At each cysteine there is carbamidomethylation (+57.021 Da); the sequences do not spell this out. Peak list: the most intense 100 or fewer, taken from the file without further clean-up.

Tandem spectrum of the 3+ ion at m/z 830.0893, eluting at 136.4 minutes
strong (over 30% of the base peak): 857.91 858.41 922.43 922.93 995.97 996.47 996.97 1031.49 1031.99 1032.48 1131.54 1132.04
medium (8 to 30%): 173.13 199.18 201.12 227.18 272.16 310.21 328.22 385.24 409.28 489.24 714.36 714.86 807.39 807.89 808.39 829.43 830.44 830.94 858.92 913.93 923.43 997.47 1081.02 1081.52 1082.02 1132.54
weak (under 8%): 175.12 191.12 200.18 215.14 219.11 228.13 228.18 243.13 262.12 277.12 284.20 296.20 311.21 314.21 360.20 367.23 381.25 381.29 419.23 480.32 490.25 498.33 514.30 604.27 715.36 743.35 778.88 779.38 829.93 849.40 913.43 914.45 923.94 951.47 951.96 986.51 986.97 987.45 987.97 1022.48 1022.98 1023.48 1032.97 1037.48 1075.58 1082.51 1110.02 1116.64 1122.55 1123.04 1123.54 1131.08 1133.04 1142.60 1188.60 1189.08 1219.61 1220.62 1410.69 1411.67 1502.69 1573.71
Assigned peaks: y1 +R 175.12, y3 +AN 360.20, y4 +E 489.24, y5 +D 604.27, y11^2 714.36, y12^2 +E 778.88, y13^2 +G 807.39, y14^2 +T 857.91, y15^2 +E 922.43, y16^2 +F 995.97, y17^2 +A 1031.49, y18^2 +V 1081.02, y19^2 +T 1131.54, b2 +LL 227.18, b3 +T 328.22, b5 +VA 498.33, y6-NH3 743.35, y8-NH3 1037.48, y11-NH3 1410.69, y14-NH3^2 849.40, y15-H2O^2 913.43, y16-H2O^2 986.97, y16-NH3^2 987.45, y17-H2O^2 1022.48, y17-NH3^2 1022.98, y19-H2O^2 1122.55, y19-NH3^2 1123.04, b3-H2O 310.21, b4-H2O 409.28, b5-H2O 480.32, a2 199.18, int. TV-CO 173.13, int. AF-CO 191.12, int. TV 201.12, int. LT 215.14, int. AF 219.11, int. TVA 272.16, int. FE 277.12, int. LTV-H2O 296.20, int. LTV 314.21, int. LTVA 385.24, int. TVAF 419.23, a2 13C 200.18, b2 13C 228.18, b3-H2O 13C 311.21, y4 13C 490.25, y11^2 13C 714.86, y11^2 13C2 715.36, y12^2 13C 779.38, y13^2 13C 807.89, y13^2 13C2 808.39, y14^2 13C 858.41, y14^2 13C2 858.92, y15-H2O^2 13C 913.93, y15^2 13C 922.93, y15^2 13C2 923.43, y15^2 13C3 923.94, y16^2 13C 996.47, y16^2 13C2 996.97, y16^2 13C3 997.47, y17-NH3^2 13C 1023.48, y17^2 13C 1031.99, y17^2 13C2 1032.48, y18^2 13C 1081.52, y18^2 13C2 1082.02, y19-NH3^2 13C 1123.54, y19^2 13C 1132.04, y19^2 13C2 1132.54, y19^2 13C3 1133.04
Best match: LLTVAFETGEPYIFFRDEANR
Assignment confidence: 99%
Modifications: none
Protein match: Ribonucleoside-diphosphate reductase subunit alpha (nrdA, O66503)
Location: 449-469
Taxon: Aquifex aeolicus
Neutral mass: 2487.246 Da
Order taken from the database: P11-R16, A19-N20

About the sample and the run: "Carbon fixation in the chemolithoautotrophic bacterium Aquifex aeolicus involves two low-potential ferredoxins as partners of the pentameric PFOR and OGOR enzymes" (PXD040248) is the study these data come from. The biological source of the sample is Aquifex aeolicus. Sample conditions: strain: VF5; material: cells; medium: SME mineral medium with H2/CO2 and thiosulfate; time: late exponential phase; extract: soluble fraction. Enzymatic digestion was performed using trypsin. Instrument used: Q Exactive. Fragmentation used: HCD.